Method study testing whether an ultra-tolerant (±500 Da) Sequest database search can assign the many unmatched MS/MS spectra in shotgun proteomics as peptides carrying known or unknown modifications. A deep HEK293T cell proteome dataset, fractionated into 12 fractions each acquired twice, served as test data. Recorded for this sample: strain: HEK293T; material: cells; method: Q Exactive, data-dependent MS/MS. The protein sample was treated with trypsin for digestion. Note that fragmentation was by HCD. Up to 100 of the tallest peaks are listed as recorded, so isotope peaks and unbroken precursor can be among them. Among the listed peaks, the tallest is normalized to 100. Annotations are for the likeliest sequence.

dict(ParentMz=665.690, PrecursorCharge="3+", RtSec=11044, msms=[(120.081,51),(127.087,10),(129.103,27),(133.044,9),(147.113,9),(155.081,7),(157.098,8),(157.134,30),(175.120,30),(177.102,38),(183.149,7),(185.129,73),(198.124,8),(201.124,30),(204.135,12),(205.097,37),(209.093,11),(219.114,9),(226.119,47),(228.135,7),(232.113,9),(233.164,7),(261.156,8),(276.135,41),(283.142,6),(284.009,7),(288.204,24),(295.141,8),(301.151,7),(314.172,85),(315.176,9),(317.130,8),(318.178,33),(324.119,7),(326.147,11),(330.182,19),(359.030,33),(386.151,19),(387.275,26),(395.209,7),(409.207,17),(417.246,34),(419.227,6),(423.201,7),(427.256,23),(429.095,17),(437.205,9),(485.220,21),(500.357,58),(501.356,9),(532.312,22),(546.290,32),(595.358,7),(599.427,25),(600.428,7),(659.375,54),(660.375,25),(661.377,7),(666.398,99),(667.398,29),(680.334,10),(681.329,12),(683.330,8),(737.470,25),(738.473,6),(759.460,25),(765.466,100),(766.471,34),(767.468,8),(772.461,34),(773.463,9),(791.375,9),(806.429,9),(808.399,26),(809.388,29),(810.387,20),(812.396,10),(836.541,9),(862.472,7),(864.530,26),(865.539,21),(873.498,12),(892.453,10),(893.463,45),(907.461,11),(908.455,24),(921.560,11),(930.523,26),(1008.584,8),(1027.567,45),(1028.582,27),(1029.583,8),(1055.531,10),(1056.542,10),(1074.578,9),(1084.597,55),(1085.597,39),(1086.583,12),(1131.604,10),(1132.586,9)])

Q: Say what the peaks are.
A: y1 +R at 175.120, y2 +L at 288.204, y3 +V at 387.275, y4 +L at 500.357, y5 +V at 599.427, y6 +C(cam) at 759.460, y7 +N at 873.498, y8 +G at 930.523, y9 +P at 1027.567, y10 +G at 1084.597, b2 +IA at 185.129, b3 +E at 314.172, b4 +L at 427.256, b7 +PQC(cam) at 812.396, b8-H2O at 893.463, a2 at 157.134, int. C(cam)VG at 317.130, int. GPGN at 326.147, int. PQC(cam) at 386.151, int. PQC(cam)V at 485.220, immonium C(cam) at 133.044, b3 13C at 315.176, y4 13C at 501.356, y5 13C at 600.428, y10 13C at 1085.597

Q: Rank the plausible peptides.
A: IAELPQC(cam)VGPGNC(cam)VLVLR, probability 99%